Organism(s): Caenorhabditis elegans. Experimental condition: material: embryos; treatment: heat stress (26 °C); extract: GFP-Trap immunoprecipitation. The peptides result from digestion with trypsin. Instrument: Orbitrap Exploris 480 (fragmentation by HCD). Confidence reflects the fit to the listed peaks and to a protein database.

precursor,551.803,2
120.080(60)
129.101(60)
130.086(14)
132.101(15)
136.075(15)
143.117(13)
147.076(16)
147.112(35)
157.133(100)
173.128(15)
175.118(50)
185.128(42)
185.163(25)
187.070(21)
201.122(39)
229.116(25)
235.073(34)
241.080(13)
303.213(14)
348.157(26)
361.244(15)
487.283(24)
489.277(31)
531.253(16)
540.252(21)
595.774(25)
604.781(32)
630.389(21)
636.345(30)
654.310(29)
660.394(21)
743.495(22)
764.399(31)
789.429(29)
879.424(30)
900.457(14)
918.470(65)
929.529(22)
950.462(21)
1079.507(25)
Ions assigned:
* 147.112 = y1
* 361.244 = y3
* 660.394 = y6
* 789.429 = y7
* 918.470 = y8
* 185.128 = b2
* 129.101 = y1-H2O
* 130.086 = y1-NH3
* 900.457 = y8-H2O
* 157.133 = a2
Candidate: ALEEEGLTLK (prob. 0.99)
Modified residues: none
Formula: C48H83N11O18
Calculated monoisotopic mass: 1101.5918 Da
Matched intensity: 34%
Source protein: Large ribosomal subunit protein uL18m (mrpl-18, P34378)
Protein's organism: Caenorhabditis elegans
Precursor neutral mass: 1101.591 Da
Order not shown by the fragments: A1-L2, E5-L7, T8-L9